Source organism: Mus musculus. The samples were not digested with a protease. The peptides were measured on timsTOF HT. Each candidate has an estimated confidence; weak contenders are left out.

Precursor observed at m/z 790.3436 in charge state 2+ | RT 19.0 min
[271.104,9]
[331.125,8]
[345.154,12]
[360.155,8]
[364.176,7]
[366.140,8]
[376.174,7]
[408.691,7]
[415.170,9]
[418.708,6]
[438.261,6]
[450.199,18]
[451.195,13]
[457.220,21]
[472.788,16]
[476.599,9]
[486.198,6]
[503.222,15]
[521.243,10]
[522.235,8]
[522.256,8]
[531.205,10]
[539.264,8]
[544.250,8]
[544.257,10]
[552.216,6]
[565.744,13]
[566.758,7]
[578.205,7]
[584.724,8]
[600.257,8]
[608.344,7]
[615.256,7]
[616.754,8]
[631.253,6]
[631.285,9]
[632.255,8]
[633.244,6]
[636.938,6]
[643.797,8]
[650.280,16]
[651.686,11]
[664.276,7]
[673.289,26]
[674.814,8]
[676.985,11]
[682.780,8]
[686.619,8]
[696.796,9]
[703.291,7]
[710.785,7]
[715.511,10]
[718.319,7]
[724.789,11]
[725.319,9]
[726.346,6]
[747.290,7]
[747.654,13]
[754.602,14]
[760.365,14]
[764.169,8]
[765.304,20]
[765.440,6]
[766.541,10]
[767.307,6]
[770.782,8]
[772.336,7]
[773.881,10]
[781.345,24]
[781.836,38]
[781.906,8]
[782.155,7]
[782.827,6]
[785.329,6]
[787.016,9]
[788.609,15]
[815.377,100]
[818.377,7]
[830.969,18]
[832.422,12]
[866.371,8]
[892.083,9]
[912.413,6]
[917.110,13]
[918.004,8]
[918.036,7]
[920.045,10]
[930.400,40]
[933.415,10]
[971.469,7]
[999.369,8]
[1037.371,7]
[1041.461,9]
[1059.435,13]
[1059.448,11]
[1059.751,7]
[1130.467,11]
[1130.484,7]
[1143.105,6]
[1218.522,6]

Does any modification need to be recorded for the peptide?
No, nothing to report.

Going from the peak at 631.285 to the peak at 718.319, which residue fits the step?
That is a gap of 87.034, so it matches serine (S) (residue mass 87.032).

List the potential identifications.
FSQSAEDPSSSHMGI (0.99)

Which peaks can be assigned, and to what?
m/z 345.154: b3-H2O
m/z 450.199: b4
m/z 457.220: y4
m/z 503.222: b5-H2O
m/z 521.243: b5
m/z 544.257: y5
m/z 565.744: y11^2+
m/z 600.257: y12-H2O^2+
m/z 631.285: y6
m/z 633.244: b6-NH3
m/z 650.280: b6
m/z 664.276: y13-H2O^2+
m/z 673.289: y13^2+
m/z 718.319: y7
m/z 724.789: b14^2+
m/z 747.290: b7-H2O
m/z 765.304: b7
m/z 781.345: p-H2O^2+
m/z 781.836: p-NH3^2+
m/z 815.377: y8
m/z 930.400: y9
m/z 1059.435: y10
m/z 1130.484: y11

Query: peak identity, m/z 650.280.
m/z 650.280, ion b6, the first 6 residues (FSQSAE), charge 1+.

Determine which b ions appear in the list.
b4, b5, b6, b7 and b14.

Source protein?
Seminal vesicle secretory protein 5 (Svs5, P30933), residues 26 to 40.